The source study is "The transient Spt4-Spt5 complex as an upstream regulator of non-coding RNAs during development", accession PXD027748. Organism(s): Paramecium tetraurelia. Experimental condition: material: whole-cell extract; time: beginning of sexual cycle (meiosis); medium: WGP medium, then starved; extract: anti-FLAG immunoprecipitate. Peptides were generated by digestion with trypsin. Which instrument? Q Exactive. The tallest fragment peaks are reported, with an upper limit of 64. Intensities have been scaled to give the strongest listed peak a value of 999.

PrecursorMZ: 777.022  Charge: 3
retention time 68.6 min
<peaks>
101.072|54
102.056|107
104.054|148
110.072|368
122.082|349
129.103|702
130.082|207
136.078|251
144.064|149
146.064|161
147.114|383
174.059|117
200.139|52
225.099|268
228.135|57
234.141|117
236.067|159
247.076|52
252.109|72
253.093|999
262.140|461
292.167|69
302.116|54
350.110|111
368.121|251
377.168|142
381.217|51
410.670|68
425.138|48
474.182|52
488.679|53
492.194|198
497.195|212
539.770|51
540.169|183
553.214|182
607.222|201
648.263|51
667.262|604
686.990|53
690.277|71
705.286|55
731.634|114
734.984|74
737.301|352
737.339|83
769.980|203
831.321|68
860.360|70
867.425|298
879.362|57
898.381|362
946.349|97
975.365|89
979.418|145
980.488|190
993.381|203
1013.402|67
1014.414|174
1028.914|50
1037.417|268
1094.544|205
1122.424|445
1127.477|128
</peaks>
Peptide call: (ac)-MQNHNPNDELNLENDKFSK (99%)
Theoretical neutral mass: 2328.0441 Da
Matched intensity: 41%
Order not shown by the fragments: N3-H4, P6-D8, E13-K16
Assignments:
101.072  imm. Q
102.056  imm. E
104.054  imm. M
110.072  imm. H
129.103  y1-H2O
146.064  a1
147.114  y1
174.059  b1
234.141  y2
302.116  b2
381.217  y3
488.679  b8-NH3++
497.195  b8++
553.214  b4
667.262  b5
860.360  b7-H2O
867.425  y7
975.365  b8-H2O
980.488  y8
993.381  b8
1094.544  y9
1122.424  b9